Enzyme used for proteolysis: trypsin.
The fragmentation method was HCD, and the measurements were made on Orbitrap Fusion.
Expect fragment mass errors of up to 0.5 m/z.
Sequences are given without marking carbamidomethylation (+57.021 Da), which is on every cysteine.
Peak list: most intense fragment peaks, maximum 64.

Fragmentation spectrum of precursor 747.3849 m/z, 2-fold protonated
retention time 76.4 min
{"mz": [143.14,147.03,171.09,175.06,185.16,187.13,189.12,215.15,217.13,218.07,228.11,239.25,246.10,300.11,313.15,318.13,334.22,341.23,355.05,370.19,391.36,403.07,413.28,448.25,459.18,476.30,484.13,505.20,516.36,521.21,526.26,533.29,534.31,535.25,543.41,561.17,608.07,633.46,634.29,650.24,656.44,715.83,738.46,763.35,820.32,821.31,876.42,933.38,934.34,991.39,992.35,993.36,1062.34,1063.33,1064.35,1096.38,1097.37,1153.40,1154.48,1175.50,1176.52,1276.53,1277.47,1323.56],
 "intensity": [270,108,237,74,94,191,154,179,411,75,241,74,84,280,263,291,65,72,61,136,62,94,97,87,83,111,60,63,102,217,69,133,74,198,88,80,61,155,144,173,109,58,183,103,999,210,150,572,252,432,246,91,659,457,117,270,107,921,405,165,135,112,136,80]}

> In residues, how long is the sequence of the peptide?
15 residues in total.

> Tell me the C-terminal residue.
It is arginine (R).

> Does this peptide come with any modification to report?
Modifications to report: none.

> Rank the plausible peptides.
GLGIGYIGLESGSDR
Reliability: confident

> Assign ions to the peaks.
143.14 a2
171.09 b2
175.06 y1
228.11 b3
313.15 a4
341.23 b4
370.19 a5
521.21 y5
533.29 a6
561.17 b6
650.24 y6
738.46 precursor-H2O 2+
763.35 y7
820.32 y8
821.31 y8 13C
933.38 y9
934.34 y9 13C
1096.38 y10
1097.37 y10 13C
1153.40 y11
1154.48 y11 13C
1323.56 y13

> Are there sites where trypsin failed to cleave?
None.

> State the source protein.
Radical SAM domain protein (HMPREF0389_01346, D6GTA8), residues 122 to 136.

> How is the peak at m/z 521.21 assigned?
For m/z 521.21, the assignment is y5: the last 5 residues (SGSDR), charge 1+.

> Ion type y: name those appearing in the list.
y1, y5, y6, y7, y8, y9, y10, y11 and y13.